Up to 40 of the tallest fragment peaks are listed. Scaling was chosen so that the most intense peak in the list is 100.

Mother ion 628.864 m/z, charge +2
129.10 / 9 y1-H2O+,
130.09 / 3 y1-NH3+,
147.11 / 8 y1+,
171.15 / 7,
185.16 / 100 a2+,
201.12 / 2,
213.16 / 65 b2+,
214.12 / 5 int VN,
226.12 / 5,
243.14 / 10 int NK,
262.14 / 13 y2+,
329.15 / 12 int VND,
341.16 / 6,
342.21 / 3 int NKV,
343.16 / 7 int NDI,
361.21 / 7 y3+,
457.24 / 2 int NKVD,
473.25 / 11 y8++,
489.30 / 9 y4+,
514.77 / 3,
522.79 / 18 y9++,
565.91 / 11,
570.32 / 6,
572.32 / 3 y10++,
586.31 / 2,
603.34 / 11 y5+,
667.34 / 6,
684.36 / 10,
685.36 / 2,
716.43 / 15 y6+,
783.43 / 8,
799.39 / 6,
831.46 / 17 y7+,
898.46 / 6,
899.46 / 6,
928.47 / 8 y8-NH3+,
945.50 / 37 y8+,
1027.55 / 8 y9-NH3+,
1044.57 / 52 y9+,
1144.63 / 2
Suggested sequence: LVVNDINKVDK 0.99
Monoisotopic mass: 1255.7136 Da
Backbone bonds with an ion: 10 of 10
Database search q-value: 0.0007
Source protein: PTS system, glucose-specific IIBC component (ptsG-BC, Q183A0)
Residues: 453-463
Species: Clostridioides difficile
Neutral mass: 1255.713 Da

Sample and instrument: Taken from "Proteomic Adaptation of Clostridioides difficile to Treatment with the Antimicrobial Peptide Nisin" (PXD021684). Sample: Clostridioides difficile 630. The digesting enzyme was trypsin. Fragmentation was carried out by HCD.